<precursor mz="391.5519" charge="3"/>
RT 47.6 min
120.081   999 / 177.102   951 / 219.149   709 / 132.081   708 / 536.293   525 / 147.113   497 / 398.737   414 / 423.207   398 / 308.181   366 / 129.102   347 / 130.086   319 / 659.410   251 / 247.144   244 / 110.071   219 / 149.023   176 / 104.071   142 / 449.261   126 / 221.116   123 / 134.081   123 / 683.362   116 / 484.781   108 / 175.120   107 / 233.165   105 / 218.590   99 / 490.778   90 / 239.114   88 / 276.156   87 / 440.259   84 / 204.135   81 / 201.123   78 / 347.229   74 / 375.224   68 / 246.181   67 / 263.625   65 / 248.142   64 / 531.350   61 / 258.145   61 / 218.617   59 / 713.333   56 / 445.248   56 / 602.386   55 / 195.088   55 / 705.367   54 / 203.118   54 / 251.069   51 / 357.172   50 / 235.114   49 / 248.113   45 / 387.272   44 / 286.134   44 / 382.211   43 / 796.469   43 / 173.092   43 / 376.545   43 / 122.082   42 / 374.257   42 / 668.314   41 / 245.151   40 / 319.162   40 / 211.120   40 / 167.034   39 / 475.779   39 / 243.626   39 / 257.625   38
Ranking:
#1 (+57.02)-FATHGAALTVK: 0.85
#2 another sequence or form: 0.15
Elemental formula: C53H85N15O15
Error: -0.9 ppm
Bonds covered: 10 of 10
Species: Homo sapiens
Neutral mass: 1171.634 Da
Peak annotations: H immonium = 110.071 | F immonium = 120.081 | y1-H2O = 129.102 | y1-NH3 = 130.086 | y1 = 147.113 | int. AT = 173.092 | a1 = 177.102 | int. HG = 195.088 | int. TV = 201.123 | int. TH-CO = 211.120 | int. TH = 239.114 | y2 = 246.181 | a2 = 248.142 | b4²⁺ = 257.625 | b5²⁺ = 286.134 | y3 = 347.229 | b7²⁺ = 357.172 | y8²⁺ = 398.737 | y9-H2O²⁺ = 440.259 | y9²⁺ = 449.261 | y10-H2O²⁺ = 475.779 | y10²⁺ = 484.781 | y5 = 531.350 | y6 = 602.386 | y7 = 659.410 | b7 = 713.333 | y8 = 796.469

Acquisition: Sample from Homo sapiens. Experimental condition: material: CD4+ T helper cells (TH0 culture); treatment: UV crosslinking; extract: oligo-dT RNA interactome capture eluate, RNase treated. Proteins were subjected to digestion with trypsin. The measurements used Q Exactive HF as the mass spectrometer and HCD for fragmentation.